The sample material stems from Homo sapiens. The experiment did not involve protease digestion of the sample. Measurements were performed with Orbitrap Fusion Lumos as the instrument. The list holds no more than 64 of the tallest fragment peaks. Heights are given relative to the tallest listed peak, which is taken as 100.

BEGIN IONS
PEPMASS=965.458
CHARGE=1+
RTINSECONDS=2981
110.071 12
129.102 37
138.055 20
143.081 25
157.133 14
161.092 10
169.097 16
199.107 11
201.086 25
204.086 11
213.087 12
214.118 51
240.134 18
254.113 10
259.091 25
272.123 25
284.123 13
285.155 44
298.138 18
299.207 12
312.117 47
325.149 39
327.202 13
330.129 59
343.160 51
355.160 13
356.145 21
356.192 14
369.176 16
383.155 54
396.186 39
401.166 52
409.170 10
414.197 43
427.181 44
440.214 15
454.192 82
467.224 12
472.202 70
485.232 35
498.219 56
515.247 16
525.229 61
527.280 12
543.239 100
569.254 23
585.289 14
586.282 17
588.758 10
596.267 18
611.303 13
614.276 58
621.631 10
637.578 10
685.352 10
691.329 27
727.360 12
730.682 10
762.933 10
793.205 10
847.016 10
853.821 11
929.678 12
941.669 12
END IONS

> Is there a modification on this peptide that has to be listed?
No, nothing to report.

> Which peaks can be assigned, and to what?
b2 259.091, b3 330.129, b4 401.166, b5 472.202, b6 543.239, b7 614.276, b8 727.360, b5-H2O 454.192, b6-H2O 525.229, b7-H2O 596.267, a6 515.247, a7 586.282, internal AAA 214.118, internal EAA-H2O 254.113, internal EAA 272.123, internal AAAA 285.155, internal AAAI 327.202, internal EAAA 343.160

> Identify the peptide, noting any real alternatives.
1) EEAAAAAIGY (very strong, 99%)

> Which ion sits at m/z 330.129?
m/z 330.129 corresponds to b3, i.e. the first 3 residues (EEA), charge 1+.

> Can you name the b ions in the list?
b2, b3, b4, b5, b6, b7 and b8.